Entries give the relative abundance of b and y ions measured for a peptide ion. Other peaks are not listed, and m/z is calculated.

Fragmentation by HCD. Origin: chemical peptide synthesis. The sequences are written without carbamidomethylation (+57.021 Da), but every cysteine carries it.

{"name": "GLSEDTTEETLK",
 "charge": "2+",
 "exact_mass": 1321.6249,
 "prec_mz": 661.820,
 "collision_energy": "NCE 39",
 "productMz": [147.11, 171.11, 258.14, 260.20, 361.24, 490.29, 619.33, 720.38, 821.43, 936.45, 1065.49, 1152.53],
 "int": [62, 100, 26, 44, 79, 54, 44, 50, 49, 62, 15, 27],
 "ann": ["y1", "b2", "b3", "y2", "y3", "y4", "y5", "y6", "y7", "y8", "y9", "y10"]}

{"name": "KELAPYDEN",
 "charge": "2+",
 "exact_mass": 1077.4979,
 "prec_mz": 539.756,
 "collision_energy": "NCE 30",
 "productMz": [133.06, 258.14, 262.10, 371.23, 377.13, 442.27, 637.25, 702.38, 708.28, 817.41, 946.45],
 "int": [100, 12, 5, 9, 5, 63, 38, 15, 6, 31, 29],
 "ann": ["y1", "b2", "y2", "b3", "y3", "b4", "y5", "b6", "y6", "b7", "b8"]}

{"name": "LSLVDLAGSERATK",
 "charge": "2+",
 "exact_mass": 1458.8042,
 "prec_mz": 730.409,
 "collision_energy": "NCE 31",
 "productMz": [147.11, 201.12, 248.16, 314.21, 319.20, 413.28, 466.76, 475.30, 524.28, 528.30, 573.81, 604.34, 630.35, 641.39, 673.87, 691.37, 712.42, 748.39, 819.43, 932.52, 1047.54, 1141.62, 1146.61, 1212.66, 1259.70, 1313.71, 1346.73],
 "int": [10, 27, 5, 21, 3, 8, 6, 8, 11, 21, 21, 6, 26, 4, 22, 15, 4, 89, 96, 48, 100, 2, 35, 3, 8, 4, 3],
 "ann": ["y1", "b2", "y2", "b3", "y3", "b4", "y9^2", "y4", "y10^2", "b5", "y11^2", "y5", "y12^2", "b6", "y13^2", "y6", "b7", "y7", "y8", "y9", "y10", "b11", "y11", "b12", "y12", "b13", "y13"]}

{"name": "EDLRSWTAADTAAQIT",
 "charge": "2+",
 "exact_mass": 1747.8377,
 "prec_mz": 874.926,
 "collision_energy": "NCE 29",
 "productMz": [120.07, 233.15, 245.08, 361.21, 432.25, 480.23, 514.26, 515.75, 573.26, 601.29, 623.79, 659.31, 694.83, 758.85, 787.37, 815.40, 888.42, 959.46, 1030.50, 1145.52, 1246.57, 1317.61, 1388.64, 1516.70],
 "int": [19, 35, 5, 16, 3, 14, 16, 14, 27, 11, 100, 41, 30, 11, 19, 19, 27, 41, 43, 49, 27, 38, 59, 46],
 "ann": ["y1", "y2", "b2", "y3", "y4", "b8^2", "b4", "b9^2", "b10^2", "b5", "b11^2", "b12^2", "b13^2", "b14^2", "b6", "b15^2", "b7", "b8", "b9", "b10", "b11", "b12", "b13", "b14"]}

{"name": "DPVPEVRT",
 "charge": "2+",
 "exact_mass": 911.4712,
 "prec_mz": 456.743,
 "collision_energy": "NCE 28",
 "productMz": [213.09, 301.17, 312.16, 350.70, 375.24, 504.28, 601.33, 700.40],
 "int": [20, 9, 12, 1, 2, 2, 100, 9],
 "ann": ["b2", "y5^2", "b3", "y6^2", "y3", "y4", "y5", "y6"]}

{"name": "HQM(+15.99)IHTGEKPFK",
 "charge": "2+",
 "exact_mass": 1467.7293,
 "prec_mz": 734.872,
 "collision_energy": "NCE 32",
 "productMz": [147.11, 266.12, 294.18, 391.23, 413.16, 519.33, 526.24, 539.76, 661.82, 663.30, 666.34, 705.39, 806.44, 943.50, 950.41, 1056.58, 1078.51, 1203.62],
 "int": [18, 57, 18, 100, 7, 20, 12, 16, 23, 14, 29, 14, 18, 27, 7, 14, 27, 25],
 "ann": ["y1", "b2", "y2", "y3", "b3", "y4", "b4", "b9^2", "b11^2", "b5", "y11^2", "y6", "y7", "y8", "b8", "y9", "b9", "y10"]}

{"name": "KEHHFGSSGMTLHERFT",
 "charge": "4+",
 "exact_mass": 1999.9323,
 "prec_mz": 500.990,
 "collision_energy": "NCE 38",
 "productMz": [120.07, 258.14, 266.63, 267.13, 340.17, 345.17, 395.20, 401.71, 412.20, 423.24, 452.24, 484.22, 517.76, 532.26, 536.25, 546.27, 549.74, 552.28, 581.94, 589.78, 633.30, 661.81, 689.34, 735.35, 736.35, 802.42, 803.88, 903.47, 967.44, 1034.51, 1091.53, 1178.56, 1322.62],
 "int": [34, 9, 9, 4, 2, 56, 24, 9, 2, 22, 9, 17, 4, 18, 6, 9, 7, 69, 3, 10, 4, 16, 100, 6, 3, 36, 6, 31, 6, 6, 8, 3, 3],
 "ann": ["y1", "b2", "b4^2", "y2", "b5^2", "y5^2", "b3", "y6^2", "b7^2", "y3", "y7^2", "b9^2", "y8^2", "b4", "y14^3", "y9^2", "b10^2", "y4", "y15^3", "y10^2", "y11^2", "y12^2", "y5", "y13^2", "b6", "y6", "y14^2", "y7", "b9", "y8", "y9", "y10", "y12"]}

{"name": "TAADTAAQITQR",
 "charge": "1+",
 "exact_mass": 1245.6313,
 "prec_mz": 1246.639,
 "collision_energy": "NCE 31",
 "productMz": [175.12, 404.23, 517.31, 531.24, 602.28, 730.34, 787.44, 843.42, 888.49],
 "int": [21, 4, 5, 7, 6, 11, 5, 10, 100],
 "ann": ["y1", "y3", "y4", "b6", "b7", "b8", "y7", "b9", "y8"]}

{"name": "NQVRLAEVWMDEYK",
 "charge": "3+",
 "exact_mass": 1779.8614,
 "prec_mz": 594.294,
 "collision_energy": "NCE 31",
 "productMz": [147.11, 243.11, 306.18, 310.18, 406.22, 436.19, 439.22, 498.28, 554.25, 611.36, 682.40, 685.29, 720.35, 769.89, 811.44, 833.92, 871.37, 910.51, 1099.48],
 "int": [22, 20, 4, 35, 5, 4, 12, 10, 41, 3, 12, 85, 4, 45, 100, 5, 85, 45, 3],
 "ann": ["y1", "b2", "b5^2", "y2", "b7^2", "y6^2", "y3", "b4", "y4", "b5", "b6", "y5", "y11^2", "y12^2", "b7", "y13^2", "y6", "b8", "y8"]}